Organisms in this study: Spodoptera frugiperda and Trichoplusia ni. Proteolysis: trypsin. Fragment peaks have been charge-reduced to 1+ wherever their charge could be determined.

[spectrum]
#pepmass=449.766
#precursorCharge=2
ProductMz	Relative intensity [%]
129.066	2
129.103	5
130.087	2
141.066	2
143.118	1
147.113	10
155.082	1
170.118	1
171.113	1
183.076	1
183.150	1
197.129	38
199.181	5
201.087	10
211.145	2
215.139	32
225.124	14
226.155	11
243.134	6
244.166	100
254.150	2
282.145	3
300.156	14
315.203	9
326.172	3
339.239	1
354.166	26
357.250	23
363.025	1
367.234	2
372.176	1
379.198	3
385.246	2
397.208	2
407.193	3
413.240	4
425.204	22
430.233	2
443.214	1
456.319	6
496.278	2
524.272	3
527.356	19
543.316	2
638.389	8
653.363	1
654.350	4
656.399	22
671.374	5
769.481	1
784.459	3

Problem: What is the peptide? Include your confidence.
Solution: ELEAVIPK
Reliability: 0.99

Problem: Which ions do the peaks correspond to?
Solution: 244.166 is y2, 215.139 is a2, 354.166 is b3-H2O, 357.250 is y3, 425.204 is b4-H2O, 656.399 is y6, 527.356 is y5, 225.124 is b2-H2O, 300.156 is int(EAV), 226.155 is y2-H2O, 147.113 is y1, 201.087 is int(EA), 638.389 is y6-H2O, 456.319 is y4, 243.134 is b2, 129.103 is y1-H2O, 413.240 is int(LEAV), 282.145 is int(EAV-H2O), 524.272 is b5-H2O, 385.246 is y7^2+, 211.145 is int(IP), 130.087 is y1-NH3, 171.113 is int(AV), 443.214 is b4, 143.118 is int(AV-CO), 769.481 is y7, 339.239 is y3-H2O, 183.076 is int(EA-H2O), 183.150 is int(IP-CO), 372.176 is b3

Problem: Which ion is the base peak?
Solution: m/z: 244.166 | Ion: y2 | Description: the last 2 residues (PK), charge 1+

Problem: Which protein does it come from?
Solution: Trifunctional enzyme subunit alpha, mitochondrial (SFRICE_012234, A0A2H1WAM2, Spodoptera frugiperda), residues 895 to 902; number of other genes with the same peptide: 2.

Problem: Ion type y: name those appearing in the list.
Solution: y1, y2, y3, y4, y5, y6 and y7.

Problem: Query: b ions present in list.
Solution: b2, b3 and b4.